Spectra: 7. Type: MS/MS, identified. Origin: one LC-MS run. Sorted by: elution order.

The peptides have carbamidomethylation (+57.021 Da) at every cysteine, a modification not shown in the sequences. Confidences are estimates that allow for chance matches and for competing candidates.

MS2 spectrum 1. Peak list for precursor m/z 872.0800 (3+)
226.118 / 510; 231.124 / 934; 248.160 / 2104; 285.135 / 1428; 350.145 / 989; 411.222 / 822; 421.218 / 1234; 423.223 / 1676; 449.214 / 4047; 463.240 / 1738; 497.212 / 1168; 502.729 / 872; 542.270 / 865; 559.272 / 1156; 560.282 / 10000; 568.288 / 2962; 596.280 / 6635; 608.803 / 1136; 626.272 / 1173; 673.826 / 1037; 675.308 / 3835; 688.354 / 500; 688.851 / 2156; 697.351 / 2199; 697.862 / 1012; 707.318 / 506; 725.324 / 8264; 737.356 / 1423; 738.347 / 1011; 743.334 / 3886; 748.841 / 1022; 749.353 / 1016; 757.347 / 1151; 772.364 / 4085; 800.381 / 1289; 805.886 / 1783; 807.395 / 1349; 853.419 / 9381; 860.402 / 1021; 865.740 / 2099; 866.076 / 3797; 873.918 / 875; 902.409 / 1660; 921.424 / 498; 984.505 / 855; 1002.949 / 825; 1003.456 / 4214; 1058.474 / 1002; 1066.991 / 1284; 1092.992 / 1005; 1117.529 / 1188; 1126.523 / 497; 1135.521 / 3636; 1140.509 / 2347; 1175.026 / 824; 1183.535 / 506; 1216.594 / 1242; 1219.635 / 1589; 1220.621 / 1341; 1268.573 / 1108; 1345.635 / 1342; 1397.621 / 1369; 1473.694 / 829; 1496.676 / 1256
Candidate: TNKHQEEHIVEQHTESSSTYTK selected as M+1
Probability: 99%
Other candidates: none close
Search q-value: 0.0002; Order taken from the database: T1-K3, E15-T19, T21-K22
Peaks accounted for: 248.16 [y2]; 411.22 [y3]; 463.24 [b4-H2O]; 502.73 [b8^2]; 559.27 [b9^2]; 608.80 [b10^2]; 626.27 [y11-NH3^2]; 737.36 [b12^2]; 738.35 [b6]; 748.84 [y13^2]; 757.35 [y19^3]; 805.89 [b13^2]; 865.74 [prec-H2O^3]; 866.08 [prec-NH3^3]; 873.92 [y15^2]; 902.41 [y8]; 1002.95 [y17^2]; 1003.46 [y9]; 1058.47 [y18-NH3^2]; 1066.99 [y18^2]; 1092.99 [b19-H2O^2]; 1117.53 [b9]; 1126.52 [y19-H2O^2]; 1135.52 [y19^2]; 1140.51 [y10]; 1175.03 [b20-NH3^2]; 1183.54 [b20^2]; 1216.59 [b10]; 1268.57 [y11]; 1345.64 [b11]; 1397.62 [y12]; 1473.69 [b12]; 1496.68 [y13]

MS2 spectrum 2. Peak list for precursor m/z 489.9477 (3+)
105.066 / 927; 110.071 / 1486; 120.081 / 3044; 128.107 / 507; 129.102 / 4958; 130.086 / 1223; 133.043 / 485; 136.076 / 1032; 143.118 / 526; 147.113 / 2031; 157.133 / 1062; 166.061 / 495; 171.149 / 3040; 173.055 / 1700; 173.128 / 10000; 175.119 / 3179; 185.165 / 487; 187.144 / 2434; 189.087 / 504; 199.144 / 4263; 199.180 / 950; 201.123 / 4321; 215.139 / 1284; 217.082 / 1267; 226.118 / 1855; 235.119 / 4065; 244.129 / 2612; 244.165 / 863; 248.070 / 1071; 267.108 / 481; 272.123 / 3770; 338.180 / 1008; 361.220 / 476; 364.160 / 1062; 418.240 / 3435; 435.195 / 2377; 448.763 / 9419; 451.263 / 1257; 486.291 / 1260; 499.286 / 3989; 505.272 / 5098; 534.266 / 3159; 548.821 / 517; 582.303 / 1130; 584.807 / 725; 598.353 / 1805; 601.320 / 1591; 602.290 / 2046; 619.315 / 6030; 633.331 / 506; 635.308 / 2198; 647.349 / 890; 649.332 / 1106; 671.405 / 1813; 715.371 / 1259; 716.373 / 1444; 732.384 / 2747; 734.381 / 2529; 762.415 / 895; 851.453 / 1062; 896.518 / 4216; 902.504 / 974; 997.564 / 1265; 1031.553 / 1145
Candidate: DGVVVTPQGKPLEK selected as M+1
Probability: 99%
Other candidates: none close
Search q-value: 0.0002; Order taken from the database: D1-G2, P7-Q8, G9-K10, P11-E13
Peaks accounted for: 129.10 [y1-H2O]; 130.09 [y1-NH3]; 147.11 [y1]; 173.06 [b2]; 244.13 [a3]; 272.12 [b3]; 448.76 [y8^2]; 486.29 [y4]; 499.29 [y9^2]; 548.82 [y10^2]; 598.35 [y11^2]; 671.41 [y6]; 896.52 [y8]; 997.56 [y9]

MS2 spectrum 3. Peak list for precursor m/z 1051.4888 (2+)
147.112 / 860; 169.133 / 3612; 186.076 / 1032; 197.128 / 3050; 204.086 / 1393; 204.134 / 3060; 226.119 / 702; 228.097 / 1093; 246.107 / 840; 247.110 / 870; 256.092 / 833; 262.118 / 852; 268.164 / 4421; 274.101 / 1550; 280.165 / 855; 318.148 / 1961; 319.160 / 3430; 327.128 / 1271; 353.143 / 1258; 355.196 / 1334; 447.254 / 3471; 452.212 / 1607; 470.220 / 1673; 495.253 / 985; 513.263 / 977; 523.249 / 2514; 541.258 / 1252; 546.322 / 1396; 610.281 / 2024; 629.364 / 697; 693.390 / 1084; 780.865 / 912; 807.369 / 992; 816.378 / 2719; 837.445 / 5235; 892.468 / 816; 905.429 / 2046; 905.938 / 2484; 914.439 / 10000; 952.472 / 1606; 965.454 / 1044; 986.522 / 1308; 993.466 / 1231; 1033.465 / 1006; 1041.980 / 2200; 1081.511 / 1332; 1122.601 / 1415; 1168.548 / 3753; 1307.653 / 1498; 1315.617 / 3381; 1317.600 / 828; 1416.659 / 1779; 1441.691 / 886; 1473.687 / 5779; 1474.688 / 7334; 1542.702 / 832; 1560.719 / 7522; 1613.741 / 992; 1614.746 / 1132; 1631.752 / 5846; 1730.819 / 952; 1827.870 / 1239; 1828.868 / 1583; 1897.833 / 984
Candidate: DGTPVASGTFSEDGSFVKDGK selected as M+1
Probability: 99%
Other candidates: none close
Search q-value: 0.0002; Order taken from the database: G2-T3, G14-S15
Peaks accounted for: 147.11 [y1]; 169.13 [int. PV-CO]; 197.13 [int. PV]; 204.13 [y2]; 246.11 [a3]; 256.09 [b3-H2O]; 268.16 [int. PVA]; 274.10 [b3]; 319.16 [y3]; 353.14 [b4-H2O]; 355.20 [int. GTPV]; 447.25 [y4]; 452.21 [b5-H2O]; 470.22 [b5]; 513.26 [a6]; 523.25 [b6-H2O]; 541.26 [b6]; 546.32 [y5]; 610.28 [b7-H2O]; 693.39 [y6]; 780.87 [y15^2]; 807.37 [y16-H2O^2]; 816.38 [y16^2]; 837.45 [y8]; 905.43 [y18-H2O^2]; 905.94 [y18-H2O^2+i]; 914.44 [y18^2]; 952.47 [y9]; 993.47 [y20^2]; 1041.98 [prec-H2O^2]; 1081.51 [y10]; 1168.55 [y11]; 1315.62 [y12]; 1416.66 [y13]; 1473.69 [y14]; 1474.69 [y14+i]; 1542.70 [y15-H2O]; 1560.72 [y15]; 1613.74 [y16-H2O]; 1614.75 [y16-H2O+i]; 1631.75 [y16]; 1730.82 [y17]; 1827.87 [y18]; 1828.87 [y18+i]; 1897.83 [b19]

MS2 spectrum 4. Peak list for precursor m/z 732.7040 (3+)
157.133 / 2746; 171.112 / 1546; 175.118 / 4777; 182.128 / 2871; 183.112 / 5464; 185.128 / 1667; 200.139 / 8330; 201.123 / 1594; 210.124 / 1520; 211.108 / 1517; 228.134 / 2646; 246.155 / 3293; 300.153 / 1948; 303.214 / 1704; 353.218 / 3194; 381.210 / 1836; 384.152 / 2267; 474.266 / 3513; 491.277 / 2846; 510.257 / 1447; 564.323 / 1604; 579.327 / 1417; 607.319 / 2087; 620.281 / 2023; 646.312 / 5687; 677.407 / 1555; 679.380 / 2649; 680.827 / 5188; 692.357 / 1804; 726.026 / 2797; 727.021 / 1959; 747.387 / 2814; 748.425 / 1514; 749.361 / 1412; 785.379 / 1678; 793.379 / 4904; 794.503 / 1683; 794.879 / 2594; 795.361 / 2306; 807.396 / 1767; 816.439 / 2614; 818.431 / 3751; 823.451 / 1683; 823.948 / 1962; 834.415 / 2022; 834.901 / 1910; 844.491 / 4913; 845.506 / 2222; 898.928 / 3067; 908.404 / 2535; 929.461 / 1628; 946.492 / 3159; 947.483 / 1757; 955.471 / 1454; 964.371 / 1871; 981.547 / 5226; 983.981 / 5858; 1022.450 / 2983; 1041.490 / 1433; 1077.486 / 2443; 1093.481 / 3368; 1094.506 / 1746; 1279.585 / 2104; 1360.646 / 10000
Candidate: QVGLEVAHPGIANDFGDVEAR selected as M+2
Probability: 99%
Other candidates: none close
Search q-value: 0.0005; Protein's organism: Nasonia vitripennis; Order taken from the database: Q1-V2, V6-A7, P9-I11, G16-D17, V18-E19
Peaks accounted for: 157.13 [int. IA-CO]; 171.11 [int. GL]; 175.12 [y1]; 185.13 [int. IA]; 200.14 [a2]; 210.12 [b2-H2O]; 211.11 [b2-NH3]; 228.13 [b2]; 246.16 [y2]; 300.15 [int. GLE]; 381.21 [b4-NH3]; 474.27 [y4]; 510.26 [b5-NH3]; 646.31 [y6]; 679.38 [b7-H2O]; 680.83 [y13^2]; 692.36 [b14-H2O^2]; 726.03 [prec-H2O^3]; 749.36 [y14^2]; 793.38 [y7]; 816.44 [b8-H2O]; 834.42 [y16^2]; 898.93 [y17^2]; 908.40 [y8]; 955.47 [y18^2]; 983.98 [y19^2]; 1022.45 [y9]; 1093.48 [y10]; 1360.65 [y13]

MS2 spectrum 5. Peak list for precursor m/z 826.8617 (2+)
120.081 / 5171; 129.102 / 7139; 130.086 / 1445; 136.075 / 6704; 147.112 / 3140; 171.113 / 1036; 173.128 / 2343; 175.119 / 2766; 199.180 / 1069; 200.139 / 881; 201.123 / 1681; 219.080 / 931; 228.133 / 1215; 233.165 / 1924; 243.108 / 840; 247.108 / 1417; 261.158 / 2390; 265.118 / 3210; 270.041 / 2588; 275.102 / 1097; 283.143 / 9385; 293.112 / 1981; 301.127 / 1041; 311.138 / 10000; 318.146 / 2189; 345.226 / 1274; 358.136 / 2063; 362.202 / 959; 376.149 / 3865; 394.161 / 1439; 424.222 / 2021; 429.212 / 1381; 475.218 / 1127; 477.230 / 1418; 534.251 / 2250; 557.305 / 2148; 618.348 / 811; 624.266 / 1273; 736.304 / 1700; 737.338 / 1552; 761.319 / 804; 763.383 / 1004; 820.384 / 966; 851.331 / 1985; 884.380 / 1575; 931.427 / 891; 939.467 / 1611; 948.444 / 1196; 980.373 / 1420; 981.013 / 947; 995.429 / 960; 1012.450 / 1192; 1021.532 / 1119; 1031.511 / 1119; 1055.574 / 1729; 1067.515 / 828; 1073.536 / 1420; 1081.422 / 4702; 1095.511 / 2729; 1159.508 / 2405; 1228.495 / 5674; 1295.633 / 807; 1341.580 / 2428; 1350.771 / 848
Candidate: YFIFTEDSDGNSEK selected as M+1
Probability: 99%
Other candidates: none close
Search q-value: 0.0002; Protein's organism: Nasonia vitripennis; Order taken from the database: Y1-F2, S8-D9, N11-E13
Peaks accounted for: 120.08 [imm(F)]; 129.10 [y1-H2O]; 130.09 [y1-NH3]; 136.08 [imm(Y)]; 147.11 [y1]; 233.17 [int. FI-CO]; 261.16 [int. FI]; 283.14 [a2]; 311.14 [b2]; 424.22 [b3]; 477.23 [y4]; 534.25 [y5]; 736.30 [y7]; 851.33 [y8]; 980.37 [y9]; 1081.42 [y10]; 1228.50 [y11]; 1341.58 [y12]

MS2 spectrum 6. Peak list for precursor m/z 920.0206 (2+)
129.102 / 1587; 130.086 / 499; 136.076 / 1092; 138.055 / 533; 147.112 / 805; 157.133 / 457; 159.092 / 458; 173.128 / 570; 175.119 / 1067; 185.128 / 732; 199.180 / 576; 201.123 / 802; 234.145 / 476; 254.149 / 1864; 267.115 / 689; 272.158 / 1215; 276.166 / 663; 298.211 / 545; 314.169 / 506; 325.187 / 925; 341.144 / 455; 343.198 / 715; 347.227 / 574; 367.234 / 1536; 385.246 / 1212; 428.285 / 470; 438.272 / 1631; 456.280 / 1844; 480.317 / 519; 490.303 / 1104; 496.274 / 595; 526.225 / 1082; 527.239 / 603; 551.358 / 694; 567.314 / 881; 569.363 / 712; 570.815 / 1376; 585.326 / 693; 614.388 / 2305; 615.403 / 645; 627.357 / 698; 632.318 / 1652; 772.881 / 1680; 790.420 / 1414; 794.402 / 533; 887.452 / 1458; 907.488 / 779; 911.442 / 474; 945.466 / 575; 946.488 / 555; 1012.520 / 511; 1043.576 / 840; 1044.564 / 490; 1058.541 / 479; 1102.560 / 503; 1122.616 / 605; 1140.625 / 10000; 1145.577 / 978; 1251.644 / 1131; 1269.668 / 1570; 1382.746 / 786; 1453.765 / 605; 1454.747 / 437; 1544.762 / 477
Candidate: ASILAIEPPSSGTPGIISK selected as M+1
Probability: 98%
Other candidates: none close
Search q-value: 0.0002; Protein's organism: Nasonia vitripennis; Order taken from the database: A1-I3, P9-T13, P14-I16
Peaks accounted for: 129.10 [y1-H2O]; 130.09 [y1-NH3]; 147.11 [y1]; 157.13 [int. LA-CO]; 173.13 [int. SI-CO]; 185.13 [int. LA]; 201.12 [int. SI]; 234.15 [y2]; 254.15 [b3-H2O]; 272.16 [b3]; 298.21 [int. ILA]; 314.17 [int. AIE]; 347.23 [y3]; 367.23 [b4-H2O]; 385.25 [b4]; 428.29 [a5]; 438.27 [b5-H2O]; 456.28 [b5]; 551.36 [b6-H2O]; 569.36 [b6]; 570.82 [y12^2]; 614.39 [y6]; 1043.58 [y11]; 1122.62 [y12-H2O]; 1140.63 [y12]; 1251.64 [y13-H2O]; 1269.67 [y13]; 1382.75 [y14]; 1453.77 [y15]

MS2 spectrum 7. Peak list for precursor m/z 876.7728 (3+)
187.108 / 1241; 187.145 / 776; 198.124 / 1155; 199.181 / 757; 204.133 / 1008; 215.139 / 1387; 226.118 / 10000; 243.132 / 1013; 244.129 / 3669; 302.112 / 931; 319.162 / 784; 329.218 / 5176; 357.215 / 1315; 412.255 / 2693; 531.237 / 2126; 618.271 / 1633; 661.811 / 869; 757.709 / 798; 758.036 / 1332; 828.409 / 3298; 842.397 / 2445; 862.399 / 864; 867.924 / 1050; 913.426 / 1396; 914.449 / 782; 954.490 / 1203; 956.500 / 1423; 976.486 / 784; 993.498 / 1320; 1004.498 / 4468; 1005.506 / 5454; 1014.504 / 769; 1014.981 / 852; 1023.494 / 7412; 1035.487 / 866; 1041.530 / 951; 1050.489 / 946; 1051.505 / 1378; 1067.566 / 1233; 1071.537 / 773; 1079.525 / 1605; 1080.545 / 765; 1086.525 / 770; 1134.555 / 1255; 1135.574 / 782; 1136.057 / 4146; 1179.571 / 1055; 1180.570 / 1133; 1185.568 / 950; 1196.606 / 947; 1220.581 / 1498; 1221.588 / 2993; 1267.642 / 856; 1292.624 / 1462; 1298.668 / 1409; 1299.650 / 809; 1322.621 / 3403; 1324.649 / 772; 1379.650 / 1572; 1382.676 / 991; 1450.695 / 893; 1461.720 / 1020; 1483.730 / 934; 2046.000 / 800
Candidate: VSGIPQPDVSWYLNDKPISPDDGK selected as M+1
Probability: 99%
Other candidates: none close
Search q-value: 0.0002; Order taken from the database: V1-S2, P5-Q6, P7-V9, S10-W11, P17-I18, P20-D21, G23-K24
Peaks accounted for: 187.11 [b2]; 204.13 [y2]; 226.12 [b3-H2O]; 244.13 [b3]; 319.16 [y3]; 329.22 [a4]; 357.22 [b4]; 531.24 [y5]; 618.27 [y6]; 828.41 [y8]; 867.92 [y15^2]; 956.50 [y9]; 1005.51 [b18^2]; 1014.50 [y18-H2O^2]; 1014.98 [y18-NH3^2]; 1023.49 [y18^2]; 1071.54 [y10]; 1136.06 [y20^2]; 1185.57 [y11]; 1298.67 [y12]; 1461.72 [y13]; 2046.00 [y18]

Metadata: Sample source (organism): Nasonia vitripennis. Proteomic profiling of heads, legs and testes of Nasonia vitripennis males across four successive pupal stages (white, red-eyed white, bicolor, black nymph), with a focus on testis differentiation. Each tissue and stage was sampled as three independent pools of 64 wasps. Digestion was done with trypsin. Mass spectrometer used: Q Exactive HF.